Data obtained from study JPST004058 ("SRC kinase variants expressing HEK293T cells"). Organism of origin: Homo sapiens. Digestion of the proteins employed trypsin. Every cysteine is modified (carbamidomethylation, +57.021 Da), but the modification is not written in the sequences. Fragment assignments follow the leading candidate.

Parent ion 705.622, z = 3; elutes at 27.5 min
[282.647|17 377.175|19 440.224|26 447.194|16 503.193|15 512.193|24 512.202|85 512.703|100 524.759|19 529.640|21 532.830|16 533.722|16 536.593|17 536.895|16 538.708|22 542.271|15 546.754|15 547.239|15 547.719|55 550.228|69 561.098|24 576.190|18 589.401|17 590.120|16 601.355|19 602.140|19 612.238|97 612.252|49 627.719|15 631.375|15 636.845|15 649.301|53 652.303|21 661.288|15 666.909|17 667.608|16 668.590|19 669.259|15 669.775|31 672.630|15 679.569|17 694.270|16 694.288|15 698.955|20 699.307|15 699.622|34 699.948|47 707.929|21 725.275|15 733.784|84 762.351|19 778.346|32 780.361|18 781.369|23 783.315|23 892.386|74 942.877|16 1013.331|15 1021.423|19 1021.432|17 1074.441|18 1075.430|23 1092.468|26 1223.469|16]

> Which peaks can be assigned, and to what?
440.224 -> b4 | 503.193 -> b8-H2O++ | 512.202 -> b8++ | 512.703 -> b8++ isotope | 538.708 -> b9-H2O++ | 547.719 -> b9++ | 550.228 -> y4 | 612.238 -> b10++ | 649.301 -> y5 | 652.303 -> b6 | 669.259 -> b11++ | 699.622 -> precursor-H2O+++ | 699.948 -> precursor-NH3+++ | 725.275 -> b12-NH3++ | 733.784 -> b12++ | 762.351 -> b7-H2O | 778.346 -> y6 | 780.361 -> b7 | 783.315 -> b13++ | 892.386 -> y7 | 942.877 -> y15-H2O++ | 1021.423 -> y8 | 1074.441 -> y9-H2O | 1075.430 -> y9-NH3 | 1092.468 -> y9 | 1223.469 -> b10

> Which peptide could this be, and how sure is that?
DPARDPQY[Phospho]AENEVDEMR (prob. 99%)